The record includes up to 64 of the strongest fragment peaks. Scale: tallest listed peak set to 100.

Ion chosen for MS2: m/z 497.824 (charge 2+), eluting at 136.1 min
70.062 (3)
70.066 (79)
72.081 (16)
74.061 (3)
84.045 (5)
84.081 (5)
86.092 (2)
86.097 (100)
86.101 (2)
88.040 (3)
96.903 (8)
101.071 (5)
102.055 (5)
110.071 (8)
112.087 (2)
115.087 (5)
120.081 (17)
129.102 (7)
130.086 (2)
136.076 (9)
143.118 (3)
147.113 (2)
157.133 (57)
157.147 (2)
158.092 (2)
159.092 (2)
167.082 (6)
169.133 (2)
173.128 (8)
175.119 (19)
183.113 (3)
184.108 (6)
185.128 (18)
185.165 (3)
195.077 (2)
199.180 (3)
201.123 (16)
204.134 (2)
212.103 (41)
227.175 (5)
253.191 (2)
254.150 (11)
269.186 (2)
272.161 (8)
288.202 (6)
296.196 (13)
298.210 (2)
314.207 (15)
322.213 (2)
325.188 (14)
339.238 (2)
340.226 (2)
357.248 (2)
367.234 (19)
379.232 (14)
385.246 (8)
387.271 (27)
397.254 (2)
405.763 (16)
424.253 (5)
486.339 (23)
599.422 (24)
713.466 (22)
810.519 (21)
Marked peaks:
ion	m/z
imm(L/I)	86.097
imm(P)	70.066
a2	157.133
PN internal	212.103
y3	387.271
y5	599.422
y4	486.339
y6	713.466
y7	810.519
y1	175.119
b2	185.128
y7^2+	405.763
imm(V)	72.081
IPN internal	325.188
y2	288.202
PN-CO internal	184.108
PNLV internal	424.253
y1-NH3	158.092
y7-NH3^2+	397.254
imm(R-NH3)	112.087
Assignment: AIPNLVVIR - 99%
Modified residues: none
Molecular formula: C46H83N13O11
Calculated monoisotopic mass: 993.6335 Da
Matched intensity: 67%
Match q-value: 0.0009
Order not shown by the fragments: A1-I2

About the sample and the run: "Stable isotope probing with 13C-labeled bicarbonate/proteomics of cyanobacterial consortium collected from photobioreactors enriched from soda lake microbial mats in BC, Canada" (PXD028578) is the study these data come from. Conditions of this sample: organism: cyanobacterial consortium (Candidatus Phormidium alkaliphilum with heterotrophic bacteria); material: cell pellet; treatment: 13C-bicarbonate (2% 13C); setting: stirred photobioreactor, 16:8 h light:dark. For digestion, trypsin was used. MS instrument: Q Exactive | fragmentation: HCD.